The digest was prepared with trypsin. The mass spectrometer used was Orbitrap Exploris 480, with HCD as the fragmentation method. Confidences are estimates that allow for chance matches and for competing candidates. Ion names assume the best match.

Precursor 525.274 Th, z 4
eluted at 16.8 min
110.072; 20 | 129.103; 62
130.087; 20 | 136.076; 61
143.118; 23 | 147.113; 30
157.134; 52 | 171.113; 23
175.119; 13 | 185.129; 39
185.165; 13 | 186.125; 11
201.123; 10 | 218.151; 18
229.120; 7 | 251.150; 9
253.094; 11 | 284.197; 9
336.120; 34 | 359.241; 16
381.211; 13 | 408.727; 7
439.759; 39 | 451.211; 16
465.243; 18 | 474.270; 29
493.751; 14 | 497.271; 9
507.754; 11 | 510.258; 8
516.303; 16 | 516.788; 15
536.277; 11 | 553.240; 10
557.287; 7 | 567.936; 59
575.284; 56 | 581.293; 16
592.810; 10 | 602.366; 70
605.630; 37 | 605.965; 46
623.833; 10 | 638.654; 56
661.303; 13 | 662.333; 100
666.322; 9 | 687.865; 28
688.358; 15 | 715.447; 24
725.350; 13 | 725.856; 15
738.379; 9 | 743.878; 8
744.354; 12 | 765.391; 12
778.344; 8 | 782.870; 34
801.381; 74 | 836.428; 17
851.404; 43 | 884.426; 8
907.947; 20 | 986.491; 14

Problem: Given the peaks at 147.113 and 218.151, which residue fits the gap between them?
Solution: Gap of 71.038 observed, consistent with residue mass 71.037 for alanine (A).

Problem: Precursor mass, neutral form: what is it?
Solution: 2097.067 Da = 4 × (m/z − 1.00728).

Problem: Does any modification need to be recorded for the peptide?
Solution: No, none to report.

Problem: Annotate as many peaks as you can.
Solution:
110.07 immonium H
129.10 y1-H2O
130.09 y1-NH3
136.08 immonium Y
143.12 int(AV-CO)
147.11 y1
157.13 a2
171.11 int(AV)
185.13 b2
186.13 int(KG)
201.12 y2-NH3
218.15 y2
251.15 int(LH)
253.09 int(HD)
284.20 b3
381.21 y3
465.24 y8++
493.75 y9++
510.26 y4
567.94 y15+++
575.28 y10++
581.29 y5
605.63 y16+++
605.97 y16+++ isotope
638.65 y17+++
661.30 y12++
662.33 y18+++
725.35 y13++
725.86 y13++ isotope
744.35 y6
782.87 y14++
801.38 y7
851.40 y15++
907.95 y16++
986.49 y9

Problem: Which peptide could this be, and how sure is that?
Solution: IAVLHDKGDYGKGYAEYAK
Match confidence: confident, 99%
Alternatives: none in contention
Probably mixed in: GDYIKDIAR [z=2] - y1 175.12, b3 336.12, y3 359.24, y4 474.27, y5 602.37, y6 715.45